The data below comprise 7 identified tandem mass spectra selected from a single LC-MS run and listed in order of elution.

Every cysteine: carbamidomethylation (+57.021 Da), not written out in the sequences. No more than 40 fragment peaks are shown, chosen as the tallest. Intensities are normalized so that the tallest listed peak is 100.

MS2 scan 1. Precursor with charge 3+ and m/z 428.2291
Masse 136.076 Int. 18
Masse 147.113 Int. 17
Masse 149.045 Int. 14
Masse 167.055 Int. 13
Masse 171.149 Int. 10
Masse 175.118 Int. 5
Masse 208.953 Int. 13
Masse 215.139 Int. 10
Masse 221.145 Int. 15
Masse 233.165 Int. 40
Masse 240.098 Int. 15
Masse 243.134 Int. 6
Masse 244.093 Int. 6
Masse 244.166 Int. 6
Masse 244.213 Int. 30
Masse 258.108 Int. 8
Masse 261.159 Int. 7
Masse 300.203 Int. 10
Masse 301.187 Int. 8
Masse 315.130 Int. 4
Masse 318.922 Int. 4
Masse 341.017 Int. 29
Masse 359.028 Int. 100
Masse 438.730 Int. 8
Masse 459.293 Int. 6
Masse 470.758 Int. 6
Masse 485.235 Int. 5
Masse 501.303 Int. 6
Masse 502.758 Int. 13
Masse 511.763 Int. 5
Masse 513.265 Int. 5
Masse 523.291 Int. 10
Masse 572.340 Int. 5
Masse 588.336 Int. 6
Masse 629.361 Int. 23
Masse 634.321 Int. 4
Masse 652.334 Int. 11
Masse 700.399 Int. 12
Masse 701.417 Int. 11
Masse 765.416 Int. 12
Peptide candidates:
- FIEQLETM[Oxidation]KK - 0.99
Modified residues: oxidation on M8
Elemental formula: C57H95N13O18S
Calculated monoisotopic mass: 1281.6639 Da
Bond coverage: 5 of 9
Matched peaks: 147.113 (y1) | 233.165 (a2) | 261.159 (b2) | 438.730 (y7-17^2+) | 459.293 (y4-64) | 502.758 (y8-18^2+) | 511.763 (y8^2+) | 523.291 (y4) | 588.336 (y5-64) | 634.321 (y5-18) | 652.334 (y5) | 701.417 (y6-64) | 765.416 (y6)
Apparently also in the isolation window: VVAGDAAAGASLGPK (3+), giving 244.166 (y2) | 301.187 (y3) | 501.303 (y5) | 513.265 (b6) | 572.340 (y6) | 629.361 (y7) | 700.399 (y8)

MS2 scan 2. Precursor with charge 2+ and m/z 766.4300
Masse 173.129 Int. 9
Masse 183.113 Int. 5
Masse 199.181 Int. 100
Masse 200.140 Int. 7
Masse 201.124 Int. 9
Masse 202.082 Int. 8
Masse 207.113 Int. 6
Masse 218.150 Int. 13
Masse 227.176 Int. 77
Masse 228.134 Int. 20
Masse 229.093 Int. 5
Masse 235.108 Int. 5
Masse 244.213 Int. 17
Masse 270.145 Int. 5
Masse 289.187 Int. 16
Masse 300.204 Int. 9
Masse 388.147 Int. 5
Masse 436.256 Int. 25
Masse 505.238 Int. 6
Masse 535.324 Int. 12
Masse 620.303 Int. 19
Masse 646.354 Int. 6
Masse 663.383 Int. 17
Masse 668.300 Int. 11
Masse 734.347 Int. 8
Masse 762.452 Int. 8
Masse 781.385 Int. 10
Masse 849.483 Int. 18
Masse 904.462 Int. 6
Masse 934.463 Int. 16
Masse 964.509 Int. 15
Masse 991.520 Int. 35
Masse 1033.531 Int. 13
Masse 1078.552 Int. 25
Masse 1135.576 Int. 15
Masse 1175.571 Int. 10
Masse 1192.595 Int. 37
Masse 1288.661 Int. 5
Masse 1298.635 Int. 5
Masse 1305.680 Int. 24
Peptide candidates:
- IIINNDSVQVFAAK - 0.99
Modified residues: none
Elemental formula: C69H114N18O21
Calculated monoisotopic mass: 1530.8406 Da
Bond coverage: 11 of 13
From protein: AP-2 complex subunit alpha (EHI_045710, A0A8U0WPP0)
Residues: 459-472
Matched peaks: 199.181 (a2) | 200.140 (y2-18) | 201.124 (y2-17) | 218.150 (y2) | 227.176 (b2) | 228.134 (IN internal) | 229.093 (NN internal) | 289.187 (y3) | 436.256 (y4) | 535.324 (y5) | 646.354 (y6-17) | 663.383 (y6) | 762.452 (y7) | 849.483 (y8) | 964.509 (y9) | 1078.552 (y10) | 1175.571 (y11-17) | 1192.595 (y11) | 1288.661 (y12-17) | 1305.680 (y12)

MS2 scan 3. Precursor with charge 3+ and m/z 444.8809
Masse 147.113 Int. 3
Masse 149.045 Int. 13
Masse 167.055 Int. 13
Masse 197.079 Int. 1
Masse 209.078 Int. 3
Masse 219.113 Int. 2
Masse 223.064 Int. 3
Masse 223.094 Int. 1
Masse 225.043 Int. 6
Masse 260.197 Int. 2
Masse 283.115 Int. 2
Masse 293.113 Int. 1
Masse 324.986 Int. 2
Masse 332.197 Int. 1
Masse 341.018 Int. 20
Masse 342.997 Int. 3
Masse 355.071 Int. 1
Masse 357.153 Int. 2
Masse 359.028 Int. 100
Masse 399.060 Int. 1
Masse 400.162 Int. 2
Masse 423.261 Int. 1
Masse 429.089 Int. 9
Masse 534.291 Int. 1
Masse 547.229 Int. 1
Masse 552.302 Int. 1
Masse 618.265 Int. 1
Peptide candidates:
- DFHFAYEYLK - 0.90
Modified residues: none
Elemental formula: C66H85N13O17
Calculated monoisotopic mass: 1331.6186 Da
Bond coverage: 7 of 9
From protein: Sulfotransferase (EHI_166030, C4MA42)
Residues: 232-241
Matched peaks: 147.113 (y1) | 260.197 (y2) | 400.162 (b3) | 423.261 (y3) | 534.291 (y4-18) | 547.229 (b4) | 552.302 (y4) | 618.265 (b5)

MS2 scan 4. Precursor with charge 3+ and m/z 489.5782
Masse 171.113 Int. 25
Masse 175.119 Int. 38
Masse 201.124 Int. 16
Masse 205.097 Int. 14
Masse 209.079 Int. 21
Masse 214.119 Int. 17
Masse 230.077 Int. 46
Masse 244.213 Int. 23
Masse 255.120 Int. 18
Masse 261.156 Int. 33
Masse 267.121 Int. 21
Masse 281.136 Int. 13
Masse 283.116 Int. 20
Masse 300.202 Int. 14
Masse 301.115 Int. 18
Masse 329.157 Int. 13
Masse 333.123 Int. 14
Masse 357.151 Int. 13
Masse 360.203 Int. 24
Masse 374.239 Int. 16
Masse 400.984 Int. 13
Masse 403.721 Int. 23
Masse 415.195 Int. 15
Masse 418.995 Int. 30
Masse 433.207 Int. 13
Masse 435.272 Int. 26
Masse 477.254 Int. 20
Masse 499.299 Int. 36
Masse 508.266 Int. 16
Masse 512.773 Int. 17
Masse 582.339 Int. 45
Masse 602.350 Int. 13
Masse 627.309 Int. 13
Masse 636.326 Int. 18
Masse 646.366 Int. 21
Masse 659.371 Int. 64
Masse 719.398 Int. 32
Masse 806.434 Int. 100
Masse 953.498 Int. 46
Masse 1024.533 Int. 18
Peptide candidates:
- VNNDAFSHFFLR - 0.99
Modified residues: none
Elemental formula: C68H95N19O18
Calculated monoisotopic mass: 1465.7102 Da
Bond coverage: 8 of 11
From protein: Elongation factor-1alpha, putative (EHI_044230, C4M785)
Residues: 517-528
Matched peaks: 175.119 (y1) | 214.119 (b2) | 230.077 (ND internal) | 301.115 (NDA internal) | 360.203 (y5^2+) | 403.721 (y6^2+) | 435.272 (y3) | 477.254 (y7^2+) | 512.773 (y8^2+) | 582.339 (y4) | 627.309 (y10^2+) | 719.398 (y5) | 806.434 (y6) | 953.498 (y7) | 1024.533 (y8)

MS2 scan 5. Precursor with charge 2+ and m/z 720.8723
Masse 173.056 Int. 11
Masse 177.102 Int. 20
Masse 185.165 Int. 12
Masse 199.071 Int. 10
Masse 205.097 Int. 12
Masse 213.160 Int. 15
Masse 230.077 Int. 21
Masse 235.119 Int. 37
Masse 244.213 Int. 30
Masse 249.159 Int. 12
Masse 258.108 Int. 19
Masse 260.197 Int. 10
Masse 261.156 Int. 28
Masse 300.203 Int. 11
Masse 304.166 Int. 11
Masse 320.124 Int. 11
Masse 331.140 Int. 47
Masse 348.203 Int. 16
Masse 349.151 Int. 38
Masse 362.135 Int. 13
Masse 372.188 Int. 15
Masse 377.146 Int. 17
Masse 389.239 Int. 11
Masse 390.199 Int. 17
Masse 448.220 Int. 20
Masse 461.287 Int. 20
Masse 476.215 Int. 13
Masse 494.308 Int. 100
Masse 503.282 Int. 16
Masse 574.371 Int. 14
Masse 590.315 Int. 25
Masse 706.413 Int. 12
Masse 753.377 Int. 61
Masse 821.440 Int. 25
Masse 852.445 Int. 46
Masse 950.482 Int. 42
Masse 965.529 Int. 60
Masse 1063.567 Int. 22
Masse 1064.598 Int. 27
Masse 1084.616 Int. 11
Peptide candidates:
- GDGFVLVYSIENK - 0.99
Modified residues: none
Elemental formula: C66H101N15O21
Calculated monoisotopic mass: 1439.7296 Da
Bond coverage: 10 of 12
From protein: small monomeric GTPase (EHI_198330, C4MA96)
Residues: 76-88
Matched peaks: 173.056 (b2) | 230.077 (b3) | 261.156 (y2) | 304.166 (GFV internal) | 320.124 (DGF internal) | 349.151 (a4) | 372.188 (y3-18) | 377.146 (b4) | 390.199 (y3) | 448.220 (a5) | 476.215 (b5) | 503.282 (y4) | 590.315 (y5) | 753.377 (y6) | 852.445 (y7) | 965.529 (y8) | 1064.598 (y9)
Apparently also in the isolation window: ESYLEDGFLLEK (2+), giving 389.239 (y3) | 706.413 (y6) | 821.440 (y7) | 950.482 (y8) | 1063.567 (y9)

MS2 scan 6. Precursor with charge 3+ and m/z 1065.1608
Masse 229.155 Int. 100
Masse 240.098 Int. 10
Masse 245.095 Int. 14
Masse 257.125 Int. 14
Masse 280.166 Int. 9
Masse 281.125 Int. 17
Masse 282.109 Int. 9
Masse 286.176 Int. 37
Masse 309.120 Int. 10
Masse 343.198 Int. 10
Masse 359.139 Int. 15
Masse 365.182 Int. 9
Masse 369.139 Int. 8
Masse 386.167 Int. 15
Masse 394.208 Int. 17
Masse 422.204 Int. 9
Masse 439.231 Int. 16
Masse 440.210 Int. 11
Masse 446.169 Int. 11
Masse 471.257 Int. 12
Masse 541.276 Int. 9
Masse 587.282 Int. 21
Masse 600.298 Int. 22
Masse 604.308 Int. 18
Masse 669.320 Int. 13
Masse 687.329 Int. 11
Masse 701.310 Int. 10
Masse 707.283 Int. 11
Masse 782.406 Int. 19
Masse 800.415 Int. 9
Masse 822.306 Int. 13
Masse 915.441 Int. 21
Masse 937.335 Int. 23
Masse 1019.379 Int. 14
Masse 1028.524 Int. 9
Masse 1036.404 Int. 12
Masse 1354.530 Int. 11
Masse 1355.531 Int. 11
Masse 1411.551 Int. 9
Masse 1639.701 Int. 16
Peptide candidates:
- TIQQESIDINDPSIPM[Oxidation]NSFNDDVFGNGPI - 0.90
Modified residues: oxidation on M16
Elemental formula: C137H209N35O51S
Calculated monoisotopic mass: 3192.4557 Da
Bond coverage: 11 of 28
From protein: GTP-binding nuclear protein (EHI_148190, C4LSY9)
Residues: 191-219
Matched peaks: 229.155 (y2) | 245.095 (PM[Oxidation] internal) | 257.125 (QQ internal) | 286.176 (y3) | 343.198 (b3) | 359.139 (PM[Oxidation]N internal) | 386.167 (QQE internal) | 440.210 (y5-17) | 446.169 (PM[Oxidation]NS internal) | 471.257 (b4) | 587.282 (y6-17) | 600.298 (b5) | 604.308 (y6) | 669.320 (b6-18) | 687.329 (b6) | 707.283 (PM[Oxidation]NSFN internal) | 782.406 (b7-18) | 800.415 (b7) | 915.441 (b8) | 1028.524 (b9) | 1639.701 (y15)

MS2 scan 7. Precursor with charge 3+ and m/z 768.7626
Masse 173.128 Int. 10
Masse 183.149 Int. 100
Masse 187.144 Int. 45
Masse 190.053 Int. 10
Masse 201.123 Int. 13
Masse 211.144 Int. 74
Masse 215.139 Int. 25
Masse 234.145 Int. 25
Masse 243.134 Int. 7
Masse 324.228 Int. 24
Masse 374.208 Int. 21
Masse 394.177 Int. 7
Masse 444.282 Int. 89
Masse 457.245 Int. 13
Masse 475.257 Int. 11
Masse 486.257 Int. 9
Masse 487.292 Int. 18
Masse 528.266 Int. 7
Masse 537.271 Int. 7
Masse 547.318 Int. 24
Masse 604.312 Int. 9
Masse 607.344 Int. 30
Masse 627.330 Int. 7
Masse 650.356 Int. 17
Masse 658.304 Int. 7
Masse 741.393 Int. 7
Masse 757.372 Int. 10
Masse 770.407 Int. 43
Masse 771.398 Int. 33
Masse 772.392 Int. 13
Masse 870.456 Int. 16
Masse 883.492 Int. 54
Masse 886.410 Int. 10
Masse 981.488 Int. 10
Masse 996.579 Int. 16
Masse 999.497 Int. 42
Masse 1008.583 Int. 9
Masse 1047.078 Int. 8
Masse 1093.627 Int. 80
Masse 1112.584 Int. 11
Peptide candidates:
- LSGLDVDAVELVPIIYYPISK - 0.99
Modified residues: none
Elemental formula: C109H174N22O32
Calculated monoisotopic mass: 2303.2665 Da
Bond coverage: 12 of 20
From protein: MuT/nudix family protein (EHI_097930, C4M491)
Residues: 50-70
Matched peaks: 173.128 (a2) | 183.149 (PI-28 internal) | 201.123 (b2) | 211.144 (PI internal) | 215.139 (EL-28 internal) | 234.145 (y2) | 243.134 (EL internal) | 324.228 (PII internal) | 374.208 (YPI internal) | 444.282 (y4) | 486.257 (b5) | 487.292 (PIIY internal) | 537.271 (IYYP internal) | 547.318 (y9^2+) | 607.344 (y5) | 650.356 (PIIYY internal) | 770.407 (y6) | 870.456 (b9) | 883.492 (y7) | 981.488 (b10-18) | 996.579 (y8) | 999.497 (b10) | 1093.627 (y9) | 1112.584 (b11)

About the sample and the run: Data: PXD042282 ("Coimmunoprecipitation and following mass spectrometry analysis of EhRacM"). This one is from Entamoeba histolytica HM-1:IMSS. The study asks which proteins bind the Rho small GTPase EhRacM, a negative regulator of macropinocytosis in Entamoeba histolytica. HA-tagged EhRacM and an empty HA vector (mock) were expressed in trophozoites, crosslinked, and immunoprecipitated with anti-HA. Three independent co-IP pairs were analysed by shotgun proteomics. Conditions of this sample: strain: HM-1:IMSS; material: trophozoites; genotype: HA-EhRacM overexpression; treatment: DSP crosslinking; medium: BIS medium; extract: anti-HA co-immunoprecipitation eluate. Proteolytic enzyme: trypsin. Instrument = Orbitrap Fusion Lumos.